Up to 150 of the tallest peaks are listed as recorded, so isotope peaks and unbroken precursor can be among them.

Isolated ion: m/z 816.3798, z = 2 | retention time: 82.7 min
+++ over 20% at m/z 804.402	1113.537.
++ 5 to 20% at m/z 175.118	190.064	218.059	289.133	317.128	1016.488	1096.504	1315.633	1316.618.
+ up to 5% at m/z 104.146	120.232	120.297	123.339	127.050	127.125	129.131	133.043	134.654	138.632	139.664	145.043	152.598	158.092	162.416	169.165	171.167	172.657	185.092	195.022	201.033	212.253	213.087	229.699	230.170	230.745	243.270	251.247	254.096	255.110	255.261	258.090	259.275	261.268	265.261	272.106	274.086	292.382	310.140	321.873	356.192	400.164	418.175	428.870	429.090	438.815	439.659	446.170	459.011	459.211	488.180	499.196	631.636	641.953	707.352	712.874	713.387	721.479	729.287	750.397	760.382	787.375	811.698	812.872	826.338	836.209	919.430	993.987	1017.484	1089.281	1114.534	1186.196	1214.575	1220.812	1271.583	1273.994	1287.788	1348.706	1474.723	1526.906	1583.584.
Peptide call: C[Carbamidomethyl]GVTTPPDPC[Carbamidomethyl]TSALR (0.99)
Formula: C66H110N20O24S2 | Theoretical neutral mass: 1630.7443 Da | Mass error: +0.4 ppm
Identified fragments: 127.125 is reporter | 129.131 is reporter | 133.043 is a(1) | 158.092 is y(1)-NH3 | 175.118 is y(1) | 185.092 is internal PD-CO | 190.064 is a(2) | 213.087 is internal PD | 218.059 is b(2) | 258.090 is internal PC[Carbamidomethyl] | 289.133 is a(3) | 310.140 is internal PPD | 317.128 is b(3) | 400.164 is b(4)-H2O | 418.175 is b(4) | 446.170 is internal PC[Carbamidomethyl]TS | 707.352 is y(6) | 787.375 is y(7)-NH3 | 804.402 is y(7) | 919.430 is y(8) | 1016.488 is y(9) | 1017.484 is y(9)+i | 1096.504 is y(10)-NH3 | 1113.537 is y(10) | 1114.534 is y(10)+i | 1214.575 is y(11) | 1315.633 is y(12)

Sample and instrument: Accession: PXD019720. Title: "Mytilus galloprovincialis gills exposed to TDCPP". The sample originates from Mytilus galloprovincialis. Digestion of the proteins employed trypsin. Data acquired on LTQ Orbitrap Elite.